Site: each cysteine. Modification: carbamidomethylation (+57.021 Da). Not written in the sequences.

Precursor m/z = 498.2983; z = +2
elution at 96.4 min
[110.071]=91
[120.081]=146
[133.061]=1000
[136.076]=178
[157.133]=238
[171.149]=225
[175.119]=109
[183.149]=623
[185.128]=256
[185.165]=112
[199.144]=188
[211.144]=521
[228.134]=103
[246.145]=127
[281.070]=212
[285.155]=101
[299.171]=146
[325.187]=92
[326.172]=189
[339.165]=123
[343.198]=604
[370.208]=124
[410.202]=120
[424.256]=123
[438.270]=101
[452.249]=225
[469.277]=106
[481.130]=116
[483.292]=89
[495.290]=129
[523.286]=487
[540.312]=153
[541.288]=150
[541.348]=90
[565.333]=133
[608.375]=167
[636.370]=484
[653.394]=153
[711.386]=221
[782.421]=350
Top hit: ALANLGLPIN - 99%
PTMs: none | Chemical formula: C45H78N12O13 | Bonds covered: 7 of 9 | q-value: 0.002 | Observed mass: 994.582 Da
Matched peaks:
[110.071]=91 <?>
[120.081]=146 <?>
[133.061]=1000 <y(1)>
[136.076]=178 <?>
[157.133]=238 <a(2)>
[171.149]=225 <?>
[175.119]=109 <?>
[183.149]=623 <internal-LP-CO>
[185.128]=256 <b(2)>
[185.165]=112 <?>
[199.144]=188 <?>
[211.144]=521 <internal-LP>
[228.134]=103 <y(2)-H2O>
[246.145]=127 <y(2)>
[281.070]=212 <?>
[285.155]=101 <internal-NLG>
[299.171]=146 <internal-LAN>
[325.187]=92 <y(3)-H2O>
[326.172]=189 <y(3)-NH3>
[339.165]=123 <?>
[343.198]=604 <y(3)>
[370.208]=124 <b(4)>
[410.202]=120 <?>
[424.256]=123 <?>
[438.270]=101 <y(4)-H2O>
[452.249]=225 <?>
[469.277]=106 <?>
[481.130]=116 <?>
[483.292]=89 <b(5)>
[495.290]=129 <?>
[523.286]=487 <b(6)-NH3>
[540.312]=153 <b(6)>
[541.288]=150 <?>
[541.348]=90 <?>
[565.333]=133 <?>
[608.375]=167 <?>
[636.370]=484 <b(7)-NH3>
[653.394]=153 <b(7)>
[711.386]=221 <?>
[782.421]=350 <?>

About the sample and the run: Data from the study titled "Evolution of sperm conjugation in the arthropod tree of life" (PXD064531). The sample: organism: Cuerna striata; material: spermatostyles (pooled from several males); extract: SDS-PAGE gel slice, in-gel tryptic digest; fraction: gel slice 3. The digest was prepared with trypsin. Measured on Orbitrap Fusion Lumos.